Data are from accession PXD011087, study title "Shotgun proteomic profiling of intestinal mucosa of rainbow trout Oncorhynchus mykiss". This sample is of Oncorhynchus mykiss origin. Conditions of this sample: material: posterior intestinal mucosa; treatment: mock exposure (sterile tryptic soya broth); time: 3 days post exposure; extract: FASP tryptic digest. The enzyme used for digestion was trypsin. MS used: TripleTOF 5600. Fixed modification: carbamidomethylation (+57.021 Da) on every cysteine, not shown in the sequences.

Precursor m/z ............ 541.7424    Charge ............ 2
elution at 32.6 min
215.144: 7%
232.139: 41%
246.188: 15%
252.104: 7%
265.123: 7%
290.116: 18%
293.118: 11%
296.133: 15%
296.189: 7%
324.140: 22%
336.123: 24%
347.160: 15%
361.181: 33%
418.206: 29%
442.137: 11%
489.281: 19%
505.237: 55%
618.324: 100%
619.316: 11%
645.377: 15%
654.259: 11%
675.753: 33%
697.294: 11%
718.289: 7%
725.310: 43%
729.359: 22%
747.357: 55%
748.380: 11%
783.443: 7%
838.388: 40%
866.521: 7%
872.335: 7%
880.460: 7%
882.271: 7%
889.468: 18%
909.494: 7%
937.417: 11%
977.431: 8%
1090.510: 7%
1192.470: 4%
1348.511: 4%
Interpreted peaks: 232.14 (y2), 336.12 (b3), 418.21 (y4), 505.24 (y5), 618.32 (y6), 729.36 (y7-H2O), 747.36 (y7)
Ranked matches: {"DGYELSADGR": 0.99}
PTMs: none; Precursor mass error: +2.4 ppm; Measured neutral mass: 1081.470 Da; Residues whose order the peaks leave open: D1-Y3, A7-D8, G9-R10